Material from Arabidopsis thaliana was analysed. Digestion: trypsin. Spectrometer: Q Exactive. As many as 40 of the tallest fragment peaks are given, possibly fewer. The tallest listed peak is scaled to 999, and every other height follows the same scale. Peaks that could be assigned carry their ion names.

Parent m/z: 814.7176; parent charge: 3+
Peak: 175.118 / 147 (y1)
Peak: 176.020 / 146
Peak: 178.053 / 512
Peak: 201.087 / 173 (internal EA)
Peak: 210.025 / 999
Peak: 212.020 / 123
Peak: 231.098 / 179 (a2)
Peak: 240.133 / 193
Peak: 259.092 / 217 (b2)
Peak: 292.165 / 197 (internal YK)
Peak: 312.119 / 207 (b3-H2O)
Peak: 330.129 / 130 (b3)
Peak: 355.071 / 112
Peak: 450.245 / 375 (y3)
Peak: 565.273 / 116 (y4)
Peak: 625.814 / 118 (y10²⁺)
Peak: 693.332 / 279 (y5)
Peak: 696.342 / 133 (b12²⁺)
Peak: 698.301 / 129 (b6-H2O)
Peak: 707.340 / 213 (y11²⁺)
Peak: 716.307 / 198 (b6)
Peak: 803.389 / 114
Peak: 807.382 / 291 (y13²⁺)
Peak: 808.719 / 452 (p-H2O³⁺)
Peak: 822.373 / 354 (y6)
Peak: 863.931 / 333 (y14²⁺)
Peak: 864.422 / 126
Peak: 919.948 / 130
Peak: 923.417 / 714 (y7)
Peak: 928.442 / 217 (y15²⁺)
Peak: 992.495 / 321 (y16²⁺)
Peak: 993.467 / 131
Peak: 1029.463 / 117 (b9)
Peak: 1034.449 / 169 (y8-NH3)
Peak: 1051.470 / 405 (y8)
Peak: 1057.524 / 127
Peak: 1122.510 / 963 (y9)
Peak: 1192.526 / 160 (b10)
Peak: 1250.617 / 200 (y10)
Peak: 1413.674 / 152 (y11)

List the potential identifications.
{"EEAEKEIAEYKAQTEQDFQR": "very high, 99%"}

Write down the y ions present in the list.
y1, y3, y4, y5, y6, y7, y8, y9, y10, y11, y13, y14, y15 and y16.

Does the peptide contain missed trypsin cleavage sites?
Yes; the enzyme missed 2, after K5 and K11.

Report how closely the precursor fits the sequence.
Error in ppm: -1.5 (calculated m/z 814.7188).

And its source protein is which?
V-type proton ATPase subunit G1 (VHA-G1, O82628), residues 40 to 59; the same sequence is also encoded elsewhere (other genes: 1).